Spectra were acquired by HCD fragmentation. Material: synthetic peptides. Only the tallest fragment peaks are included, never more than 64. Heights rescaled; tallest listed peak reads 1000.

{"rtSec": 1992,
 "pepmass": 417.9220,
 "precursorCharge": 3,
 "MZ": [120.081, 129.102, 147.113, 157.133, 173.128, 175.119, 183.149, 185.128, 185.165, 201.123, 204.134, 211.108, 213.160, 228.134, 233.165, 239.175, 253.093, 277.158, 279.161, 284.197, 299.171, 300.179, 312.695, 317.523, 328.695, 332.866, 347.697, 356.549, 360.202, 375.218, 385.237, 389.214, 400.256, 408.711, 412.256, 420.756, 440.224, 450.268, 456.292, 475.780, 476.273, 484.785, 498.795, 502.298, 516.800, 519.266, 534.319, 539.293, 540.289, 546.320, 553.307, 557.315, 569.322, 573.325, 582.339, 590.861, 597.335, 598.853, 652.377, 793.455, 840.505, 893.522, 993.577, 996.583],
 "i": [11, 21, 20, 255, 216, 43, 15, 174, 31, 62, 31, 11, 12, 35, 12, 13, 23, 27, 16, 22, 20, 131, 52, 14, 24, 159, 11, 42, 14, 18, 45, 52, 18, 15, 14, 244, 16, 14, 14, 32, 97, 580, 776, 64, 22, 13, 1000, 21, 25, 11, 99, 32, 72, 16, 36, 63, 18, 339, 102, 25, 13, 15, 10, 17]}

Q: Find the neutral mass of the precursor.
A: (m/z − 1.00728) × 3 = 1250.744 Da.

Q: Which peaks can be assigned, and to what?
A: 175.119 -> y1; 557.315 -> y4; 279.161 -> y4^2+; 328.695 -> y5^2+; 385.237 -> y6^2+; 840.505 -> y7; 420.756 -> y7^2+; 484.785 -> y8^2+; 534.319 -> y9^2+; 356.549 -> y9^3+; 590.861 -> y10^2+; 185.128 -> b2; 284.197 -> b3; 412.256 -> b4; 540.289 -> y4-NH3; 475.780 -> y8-H2O^2+; 476.273 -> y8-NH3^2+; 157.133 -> a2; 185.165 -> int(LV-CO); 213.160 -> int(LV); 228.134 -> int(VQ); 299.171 -> int(VQA)

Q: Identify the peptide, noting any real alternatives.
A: ALVQALVPRER
Confidence in the match: confident, 99%
Could also be: none found